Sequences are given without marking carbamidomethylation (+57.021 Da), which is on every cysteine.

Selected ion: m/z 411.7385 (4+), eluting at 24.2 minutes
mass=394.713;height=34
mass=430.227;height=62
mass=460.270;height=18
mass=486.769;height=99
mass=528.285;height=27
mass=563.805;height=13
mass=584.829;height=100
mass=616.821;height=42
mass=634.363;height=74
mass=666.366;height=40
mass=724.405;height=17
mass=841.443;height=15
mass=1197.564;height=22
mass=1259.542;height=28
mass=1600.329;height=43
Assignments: 430.227 y7^2; 486.769 y8^2; 584.829 y10-CH4SO^2; 616.821 y10^2; 634.363 y11-CH4SO^2; 666.366 y11^2; 841.443 y7-H2O
Rank 1: AIKVIM(+15.99)LAQEEARR 90%
Elemental formula: C70H126N22O21S; Precursor mass error: +3.7 ppm; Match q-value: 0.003; Protein: Chaperone protein ClpC1, chloroplastic (CLPC1, Q9FI56); Location: 102-115; Organism: Arabidopsis thaliana; Precursor neutral mass: 1642.925 Da; Residues the ladder does not order: A1-K3, I5-M6, A8-R14

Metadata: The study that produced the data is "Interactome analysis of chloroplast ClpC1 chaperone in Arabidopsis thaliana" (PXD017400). Sample from Arabidopsis thaliana. The sample: material: rosette leaf, StrepTactin affinity eluate. Proteolysis was carried out with trypsin. Mass spectrometer: Q Exactive.